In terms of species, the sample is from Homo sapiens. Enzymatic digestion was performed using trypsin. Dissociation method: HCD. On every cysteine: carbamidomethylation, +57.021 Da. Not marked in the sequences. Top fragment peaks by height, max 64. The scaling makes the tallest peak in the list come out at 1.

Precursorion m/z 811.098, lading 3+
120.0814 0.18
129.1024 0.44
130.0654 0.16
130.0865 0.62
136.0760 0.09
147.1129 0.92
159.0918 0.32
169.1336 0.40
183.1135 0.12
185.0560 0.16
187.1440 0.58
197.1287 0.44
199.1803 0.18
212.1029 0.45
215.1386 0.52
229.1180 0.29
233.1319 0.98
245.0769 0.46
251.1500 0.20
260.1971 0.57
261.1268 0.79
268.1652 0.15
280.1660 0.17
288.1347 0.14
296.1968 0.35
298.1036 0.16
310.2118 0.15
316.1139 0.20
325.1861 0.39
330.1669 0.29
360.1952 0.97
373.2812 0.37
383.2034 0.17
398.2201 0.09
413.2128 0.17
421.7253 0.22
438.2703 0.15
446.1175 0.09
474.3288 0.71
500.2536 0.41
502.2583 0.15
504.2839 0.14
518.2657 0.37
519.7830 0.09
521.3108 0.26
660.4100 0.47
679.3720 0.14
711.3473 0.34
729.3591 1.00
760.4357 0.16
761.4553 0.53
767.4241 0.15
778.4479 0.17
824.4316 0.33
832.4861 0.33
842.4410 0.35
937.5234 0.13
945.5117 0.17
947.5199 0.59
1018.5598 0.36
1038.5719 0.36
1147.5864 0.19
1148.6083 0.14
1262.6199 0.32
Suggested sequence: M[Oxidation]LVGTPNLLTLDEADATWTLIK
Estimated confidence: 99%
Close rivals: none
Mods: oxidation on M1
Formula: C109H179N25O35S
Calculated mass: 2430.2716 Da
Matched intensity: 80%
Bonds covered: 15 of 21
Protein's organism: Homo sapiens
Measured neutral mass: 2430.272 Da
Peak identities: y1-H2O 129.1024; y1-NH3 130.0865; y1 147.1129; imm W 159.0918; y3²⁺ 187.1440; b2-CH4SO 197.1287; PN internal 212.1029; LT internal 215.1386; LD internal 229.1180; a2 233.1319; DE internal 245.0769; y2 260.1971; b2 261.1268; TW internal 288.1347; b3-CH4SO 296.1968; DEA-H2O internal 298.1036; DEA internal 316.1139; PNL internal 325.1861; TLD internal 330.1669; b3 360.1952; y3 373.2812; PNLL internal 438.2703; y4 474.3288; b5-H2O 500.2536; b5 518.2657; y5 660.4100; b7-H2O 711.3473; b7 729.3591; y6 761.4553; b8-CH4SO 778.4479; b8-H2O 824.4316; y7 832.4861; b8 842.4410; b9-H2O 937.5234; y8 947.5199; y9 1018.5598; b10-H2O 1038.5719; y11 1262.6199